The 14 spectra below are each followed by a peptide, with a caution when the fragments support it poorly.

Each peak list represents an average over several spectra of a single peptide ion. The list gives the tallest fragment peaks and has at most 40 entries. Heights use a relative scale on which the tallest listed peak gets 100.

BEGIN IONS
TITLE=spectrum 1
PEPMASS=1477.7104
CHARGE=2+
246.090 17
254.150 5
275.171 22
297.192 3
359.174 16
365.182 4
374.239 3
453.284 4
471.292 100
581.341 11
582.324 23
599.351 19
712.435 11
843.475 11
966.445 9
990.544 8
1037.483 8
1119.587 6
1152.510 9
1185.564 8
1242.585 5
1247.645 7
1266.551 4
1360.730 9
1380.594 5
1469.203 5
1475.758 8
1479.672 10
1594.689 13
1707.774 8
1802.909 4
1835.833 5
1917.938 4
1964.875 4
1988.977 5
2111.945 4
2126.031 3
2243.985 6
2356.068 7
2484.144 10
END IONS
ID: MNIINGGEHADNNVDIQEFMIQPVGAK, 99%
Organism: Escherichia coli
Interpreted peaks:
* 246.090 = b2
* 254.150 = PVG internal
* 275.171 = y3
* 359.174 = b3
* 374.239 = y4
* 471.292 = y5
* 582.324 = y6-NH3
* 599.351 = y6
* 712.435 = y7
* 843.475 = y8
* 966.445 = b9
* 990.544 = y9
* 1037.483 = b10
* 1119.587 = y10
* 1152.510 = b11
* 1247.645 = y11
* 1266.551 = b12
* 1360.730 = y12
* 1380.594 = b13
* 1469.203 = prec-NH3^2+
* 1475.758 = y13
* 1479.672 = b14
* 1594.689 = b15
* 1707.774 = b16
* 1802.909 = y16
* 1835.833 = b17
* 1917.938 = y17
* 1964.875 = b18
* 1988.977 = y18
* 2111.945 = b19
* 2126.031 = y19
* 2356.068 = b21
* 2484.144 = b22

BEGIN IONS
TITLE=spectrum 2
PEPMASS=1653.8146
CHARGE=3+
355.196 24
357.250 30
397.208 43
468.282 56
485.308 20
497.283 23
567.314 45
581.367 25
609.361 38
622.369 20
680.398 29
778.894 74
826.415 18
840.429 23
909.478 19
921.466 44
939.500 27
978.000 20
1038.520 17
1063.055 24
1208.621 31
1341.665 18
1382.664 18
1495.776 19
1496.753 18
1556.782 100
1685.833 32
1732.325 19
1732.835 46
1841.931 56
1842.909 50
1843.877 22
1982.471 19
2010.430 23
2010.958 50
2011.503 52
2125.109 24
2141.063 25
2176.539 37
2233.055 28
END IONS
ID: LPDAVIAC[Carbamidomethyl]VGGGSNAIGMFADFINETDVGLIGVEPGGHGIETGEHGAPLK, 90%
Interpreted peaks:
* 357.250 = y3
* 397.208 = b4
* 468.282 = y5-NH3
* 485.308 = y5
* 567.314 = PDAVIA internal
* 581.367 = a6
* 609.361 = b6
* 622.369 = y6
* 680.398 = b7
* 778.894 = y16^2+
* 840.429 = b8
* 909.478 = y9
* 921.466 = y19^2+
* 939.500 = b9
* 978.000 = y20^2+
* 1038.520 = y10
* 1063.055 = y22^2+
* 1208.621 = y12
* 1382.664 = b15
* 1495.776 = b16
* 1556.782 = y16
* 1685.833 = y17
* 1732.835 = y34^2+
* 1841.931 = y19
* 1842.909 = y19 isotope
* 1982.471 = y40^2+
* 2010.958 = y41^2+
* 2125.109 = y22

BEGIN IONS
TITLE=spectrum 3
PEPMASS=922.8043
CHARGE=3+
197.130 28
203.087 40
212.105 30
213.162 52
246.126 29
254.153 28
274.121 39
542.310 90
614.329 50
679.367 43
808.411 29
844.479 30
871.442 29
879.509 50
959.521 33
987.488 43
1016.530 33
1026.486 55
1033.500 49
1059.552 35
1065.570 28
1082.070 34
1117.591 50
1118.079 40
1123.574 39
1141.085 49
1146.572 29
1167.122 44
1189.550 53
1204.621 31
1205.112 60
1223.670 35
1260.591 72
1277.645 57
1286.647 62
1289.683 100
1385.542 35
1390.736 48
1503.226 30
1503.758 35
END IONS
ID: LVSWYDNETGYSN[Deamidated]KVLDLIAHISK, 30%; LVSWYDN[Deamidated]ETGYSNKVLDLIAHISK, 25%; another sequence or form, 45%
The fragments leave the site open.
Interpreted peaks for the leading candidate:
* 213.162 = b2
* 879.509 = y8-NH3
* 1059.552 = y19^2+
* 1141.085 = y20^2+
* 1277.645 = y22^2+

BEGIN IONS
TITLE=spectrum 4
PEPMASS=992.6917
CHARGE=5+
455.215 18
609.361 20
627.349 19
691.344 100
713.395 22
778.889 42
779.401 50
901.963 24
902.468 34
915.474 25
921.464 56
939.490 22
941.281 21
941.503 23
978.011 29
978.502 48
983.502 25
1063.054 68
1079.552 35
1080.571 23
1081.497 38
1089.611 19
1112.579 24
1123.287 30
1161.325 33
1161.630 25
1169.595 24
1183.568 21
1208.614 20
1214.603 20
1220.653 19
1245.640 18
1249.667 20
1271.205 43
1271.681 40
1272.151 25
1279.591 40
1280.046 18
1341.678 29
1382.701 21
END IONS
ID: LPDAVIAC[Carbamidomethyl]VGGGSN[Deamidated]AIGMFADFINETNVGLIGVEPGGHGIETGEHGAPLK, 25%; LPDAVIAC[Carbamidomethyl]VGGGSNAIGMFADFIN[Deamidated]ETNVGLIGVEPGGHGIETGEHGAPLK, 20%; LPDAVIAC[Carbamidomethyl]VGGGSNAIGMFADFINETN[Deamidated]VGLIGVEPGGHGIETGEHGAPLK, 15%; another sequence or form, 40%
The fragments leave the site open.
Interpreted peaks for the leading candidate:
* 609.361 = b6
* 778.889 = y16^2+
* 779.401 = y16^2+ isotope
* 921.464 = y19^2+
* 939.490 = b9
* 978.011 = y20^2+
* 978.502 = b10-H2O
* 1063.054 = y22^2+
* 1112.579 = y23^2+
* 1169.595 = y24^2+
* 1208.614 = y12
* 1341.678 = y27^2+

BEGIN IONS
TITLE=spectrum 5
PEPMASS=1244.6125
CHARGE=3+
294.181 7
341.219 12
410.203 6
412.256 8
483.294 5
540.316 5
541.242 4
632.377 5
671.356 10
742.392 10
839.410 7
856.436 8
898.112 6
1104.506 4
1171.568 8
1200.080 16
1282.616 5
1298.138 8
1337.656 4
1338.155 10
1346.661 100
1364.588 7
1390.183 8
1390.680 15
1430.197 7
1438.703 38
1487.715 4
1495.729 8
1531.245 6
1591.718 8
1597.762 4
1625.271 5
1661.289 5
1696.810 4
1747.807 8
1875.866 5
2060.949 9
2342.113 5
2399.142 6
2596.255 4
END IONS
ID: LQVAAGMANPSPPVGPALGQQGVN[Deamidated]IM[Oxidation]EFC[Carbamidomethyl]KAFN[Deamidated]AKT, 90%
Organism: Escherichia coli
Interpreted peaks:
* 294.181 = PPV internal
* 341.219 = b3
* 412.256 = b4
* 483.294 = b5
* 540.316 = b6
* 671.356 = b7
* 742.392 = b8
* 839.410 = b9-NH3
* 856.436 = b9
* 1171.568 = y21^2+
* 1200.080 = y22^2+
* 1298.138 = y24^2+
* 1337.656 = y25-H2O^2+
* 1338.155 = y25-NH3^2+
* 1346.661 = y25^2+
* 1390.183 = y26^2+
* 1390.680 = y26^2+ isotope
* 1430.197 = y27-NH3^2+
* 1438.703 = y27^2+
* 1495.729 = y28^2+
* 1531.245 = y29^2+
* 1591.718 = y13
* 1625.271 = y31^2+
* 1747.807 = y15
* 1875.866 = y16
* 2060.949 = y18
* 2342.113 = y21
* 2399.142 = y22

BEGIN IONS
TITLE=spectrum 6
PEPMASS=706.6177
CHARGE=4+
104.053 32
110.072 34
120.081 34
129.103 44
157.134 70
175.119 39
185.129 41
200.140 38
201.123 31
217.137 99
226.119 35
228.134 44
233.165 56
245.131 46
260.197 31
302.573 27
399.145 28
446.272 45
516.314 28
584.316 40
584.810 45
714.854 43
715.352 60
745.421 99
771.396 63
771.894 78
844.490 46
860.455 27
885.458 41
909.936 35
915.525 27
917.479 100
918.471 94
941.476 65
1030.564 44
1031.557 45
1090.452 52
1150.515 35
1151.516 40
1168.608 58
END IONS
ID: MLNKPVEELN[Deamidated]IITC[Carbamidomethyl]HLGNGGSVSAIR, 55%; MLNKPVEELNIITC[Carbamidomethyl]HLGN[Deamidated]GGSVSAIR, 30%; another sequence or form, 15%
The fragments leave the site open.
Organism: Escherichia coli
Interpreted peaks for the leading candidate:
* 104.053 = imm. M
* 110.072 = imm. H
* 175.119 = y1
* 217.137 = a2
* 245.131 = b2
* 399.145 = TC[Carbamidomethyl]H internal
* 446.272 = y4
* 714.854 = y14^2+
* 715.352 = y14^2+ isotope
* 771.396 = y15^2+
* 771.894 = y15^2+ isotope
* 860.455 = y9
* 885.458 = y17^2+
* 917.479 = y10
* 918.471 = y10 isotope
* 941.476 = b8
* 1030.564 = y11
* 1031.557 = y11 isotope

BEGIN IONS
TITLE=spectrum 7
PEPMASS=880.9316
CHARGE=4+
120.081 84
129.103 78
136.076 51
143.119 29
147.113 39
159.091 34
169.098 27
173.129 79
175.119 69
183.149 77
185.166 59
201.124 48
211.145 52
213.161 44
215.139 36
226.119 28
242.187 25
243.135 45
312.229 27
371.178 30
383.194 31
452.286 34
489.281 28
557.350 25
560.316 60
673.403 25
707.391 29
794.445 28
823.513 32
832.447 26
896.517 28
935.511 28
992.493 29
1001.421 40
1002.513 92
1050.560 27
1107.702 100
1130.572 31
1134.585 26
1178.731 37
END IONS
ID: LVVLGGPAMN[Deamidated]IGLGGGAASSMASGQSDADLDFASVQR, 60%; another sequence or form, 40%
Interpreted peaks:
* 120.081 = imm. F
* 175.119 = y1
* 185.166 = a2
* 213.161 = b2
* 226.119 = GPA internal
* 312.229 = b3
* 489.281 = y4
* 560.316 = y5
* 707.391 = y6
* 935.511 = y8

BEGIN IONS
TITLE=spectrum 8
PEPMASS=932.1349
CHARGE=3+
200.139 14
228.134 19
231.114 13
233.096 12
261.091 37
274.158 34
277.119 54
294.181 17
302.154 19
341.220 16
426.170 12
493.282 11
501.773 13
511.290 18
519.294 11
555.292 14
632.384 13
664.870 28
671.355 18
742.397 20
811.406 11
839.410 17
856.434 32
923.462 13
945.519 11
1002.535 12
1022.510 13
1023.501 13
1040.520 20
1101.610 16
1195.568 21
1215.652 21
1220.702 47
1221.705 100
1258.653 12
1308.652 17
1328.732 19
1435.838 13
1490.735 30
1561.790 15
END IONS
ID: LQVAAGMANPSPPVGPALGQQGVN[Deamidated]IMEF, 60%; another sequence or form, 40%
Interpreted peaks:
* 277.119 = y2-H2O
* 294.181 = PPV internal
* 341.220 = b3
* 426.170 = y3
* 519.294 = PPVGPA internal
* 671.355 = b7
* 742.397 = b8
* 839.410 = b9-NH3
* 856.434 = b9
* 1022.510 = b11-H2O
* 1023.501 = b11-NH3
* 1040.520 = b11

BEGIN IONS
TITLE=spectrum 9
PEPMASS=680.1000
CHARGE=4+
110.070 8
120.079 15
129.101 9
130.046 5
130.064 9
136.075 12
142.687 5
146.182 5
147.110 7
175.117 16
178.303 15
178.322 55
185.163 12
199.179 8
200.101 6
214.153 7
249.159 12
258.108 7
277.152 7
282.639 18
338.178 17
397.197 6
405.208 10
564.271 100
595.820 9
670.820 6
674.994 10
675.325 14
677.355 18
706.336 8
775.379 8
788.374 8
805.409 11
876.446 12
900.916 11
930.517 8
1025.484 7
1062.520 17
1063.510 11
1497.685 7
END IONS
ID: LYQPQDATTNPSLILN[Deamidated]AAQIPEYR, 85%; another sequence or form, 15%
Organism: Escherichia coli
Interpreted peaks:
* 136.075 = imm. Y
* 175.117 = y1
* 200.101 = AQ internal
* 249.159 = a2
* 258.108 = N[Deamidated]AA internal
* 277.152 = b2
* 282.639 = y4^2+
* 338.178 = y2
* 405.208 = b3
* 564.271 = y4
* 677.355 = y5
* 805.409 = y6
* 876.446 = y7

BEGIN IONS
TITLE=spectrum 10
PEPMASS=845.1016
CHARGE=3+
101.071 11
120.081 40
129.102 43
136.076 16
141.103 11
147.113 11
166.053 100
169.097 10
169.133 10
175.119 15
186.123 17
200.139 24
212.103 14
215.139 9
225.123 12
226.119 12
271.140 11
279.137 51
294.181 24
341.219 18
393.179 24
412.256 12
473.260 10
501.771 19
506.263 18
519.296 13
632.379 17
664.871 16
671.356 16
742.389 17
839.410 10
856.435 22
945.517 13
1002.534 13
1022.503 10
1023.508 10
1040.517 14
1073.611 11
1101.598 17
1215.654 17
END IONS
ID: LQVAAGMANPSPPVGPALGQQGVNIM[Oxidation], 90%
Organism: Escherichia coli
Interpreted peaks:
* 101.071 = imm. Q
* 141.103 = PA-CO internal
* 166.053 = y1
* 169.097 = PA internal
* 212.103 = NP internal
* 215.139 = y2-CH4SO
* 225.123 = b2-NH3
* 226.119 = GPA internal
* 271.140 = GVN internal
* 279.137 = y2
* 294.181 = PPV internal
* 341.219 = b3
* 393.179 = y3
* 412.256 = b4
* 519.296 = PPVGPA internal
* 671.356 = b7
* 742.389 = b8
* 856.435 = b9
* 1022.503 = b11-H2O
* 1023.508 = b11-H2O isotope
* 1040.517 = b11

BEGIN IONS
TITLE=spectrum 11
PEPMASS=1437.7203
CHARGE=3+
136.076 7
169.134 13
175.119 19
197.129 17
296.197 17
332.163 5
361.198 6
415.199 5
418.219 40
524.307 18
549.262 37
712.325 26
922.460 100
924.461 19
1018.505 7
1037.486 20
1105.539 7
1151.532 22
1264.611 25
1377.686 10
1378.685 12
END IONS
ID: LSLYTAC[Carbamidomethyl]GGISPAYTLPVVLDVGTNN[Deamidated]QQLLNDPLYMGWR, 45%; LSLYTAC[Carbamidomethyl]GGISPAYTLPVVLDVGTN[Deamidated]NQQLLNDPLYMGWR, 45%
The fragments leave the site open.
Organism: Escherichia coli
Interpreted peaks for the leading candidate:
* 136.076 = imm. Y
* 169.134 = PV-CO internal
* 175.119 = y1
* 197.129 = PV internal
* 296.197 = b3-H2O
* 332.163 = PAY internal
* 361.198 = y2
* 418.219 = y3
* 524.307 = PVVLD internal
* 549.262 = y4
* 712.325 = y5
* 922.460 = y7
* 1018.505 = b10-H2O
* 1037.486 = y8
* 1105.539 = b11-H2O
* 1151.532 = y9
* 1264.611 = y10
* 1377.686 = y11
* 1378.685 = y11 isotope

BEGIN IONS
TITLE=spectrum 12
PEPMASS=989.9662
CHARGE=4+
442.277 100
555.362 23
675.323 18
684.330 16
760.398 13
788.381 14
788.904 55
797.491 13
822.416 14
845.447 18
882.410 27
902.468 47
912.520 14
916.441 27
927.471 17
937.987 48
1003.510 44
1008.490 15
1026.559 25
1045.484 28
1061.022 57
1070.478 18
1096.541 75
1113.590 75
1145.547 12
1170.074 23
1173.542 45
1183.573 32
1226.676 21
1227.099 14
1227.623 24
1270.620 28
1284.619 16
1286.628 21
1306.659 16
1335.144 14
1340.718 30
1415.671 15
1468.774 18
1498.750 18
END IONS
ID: LPLGDEYQEQ[Deamidated]LESN[Deamidated]FADMANIGGRPGGAITAGC[Carbamidomethyl]FLSR, 85%; another sequence or form, 15%
Organism: Escherichia coli
Interpreted peaks:
* 760.398 = y15^2+
* 788.381 = b7
* 788.904 = y16^2+
* 845.447 = y17^2+
* 902.468 = y18^2+
* 916.441 = b8
* 937.987 = y19^2+
* 1003.510 = y20^2+
* 1045.484 = b9
* 1061.022 = y21^2+
* 1096.541 = y22^2+
* 1170.074 = y23^2+
* 1306.659 = y13

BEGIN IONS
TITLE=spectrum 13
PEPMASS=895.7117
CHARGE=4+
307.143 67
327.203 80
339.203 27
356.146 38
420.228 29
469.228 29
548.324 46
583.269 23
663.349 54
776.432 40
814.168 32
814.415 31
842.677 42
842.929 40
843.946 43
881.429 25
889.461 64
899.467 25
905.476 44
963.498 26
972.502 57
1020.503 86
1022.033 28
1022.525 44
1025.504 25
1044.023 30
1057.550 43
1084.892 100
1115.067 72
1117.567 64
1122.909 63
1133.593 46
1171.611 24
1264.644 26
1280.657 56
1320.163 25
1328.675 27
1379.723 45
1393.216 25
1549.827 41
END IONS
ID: LVN[Deamidated]PEELKQDAIDAVEQHGIVFIDEIDKIC[Carbamidomethyl]K, 98%
Organism: Escherichia coli
Interpreted peaks:
* 307.143 = y2
* 356.146 = PEE internal
* 420.228 = y3
* 469.228 = PEEL internal
* 548.324 = y4
* 663.349 = y5
* 776.432 = y6
* 842.677 = y29^4+
* 842.929 = y29^4+ isotope
* 843.946 = y14^2+
* 899.467 = y15-NH3^2+
* 905.476 = y7
* 963.498 = y16-H2O^2+
* 972.502 = y16^2+
* 1020.503 = y8
* 1022.033 = y17^2+
* 1022.525 = y17^2+ isotope
* 1057.550 = y18^2+
* 1084.892 = y28^3+
* 1115.067 = y19^2+
* 1133.593 = y9
* 1171.611 = y20^2+
* 1264.644 = y22^2+
* 1280.657 = y10
* 1320.163 = y23-NH3^2+
* 1328.675 = y23^2+
* 1379.723 = y11
* 1549.827 = y13

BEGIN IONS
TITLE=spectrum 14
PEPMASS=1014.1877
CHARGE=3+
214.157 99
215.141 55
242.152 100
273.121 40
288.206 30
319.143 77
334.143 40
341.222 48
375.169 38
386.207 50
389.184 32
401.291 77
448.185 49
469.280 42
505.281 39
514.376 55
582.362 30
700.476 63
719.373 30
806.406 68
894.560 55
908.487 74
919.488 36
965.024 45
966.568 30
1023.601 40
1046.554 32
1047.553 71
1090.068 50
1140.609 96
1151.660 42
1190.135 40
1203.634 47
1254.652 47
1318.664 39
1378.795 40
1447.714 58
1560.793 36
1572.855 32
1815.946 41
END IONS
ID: LTNGFEVTSYIGGEGHNLQEHSVILIRG, 99%
Organism: Escherichia coli
Interpreted peaks:
* 215.141 = b2
* 273.121 = TNG internal
* 319.143 = NGF internal
* 334.143 = GFE internal
* 386.207 = b4
* 448.185 = NGFE internal
* 894.560 = y8
* 908.487 = y17^2+
* 965.024 = y18^2+
* 1023.601 = y9
* 1046.554 = y19^2+
* 1090.068 = y20^2+
* 1140.609 = y21^2+
* 1151.660 = y10
* 1190.135 = y22^2+
* 1254.652 = y23^2+
* 1378.795 = y12
* 1572.855 = y14
* 1815.946 = y17

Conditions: The sample originates from Escherichia coli. MS2 fragmentation method: HCD.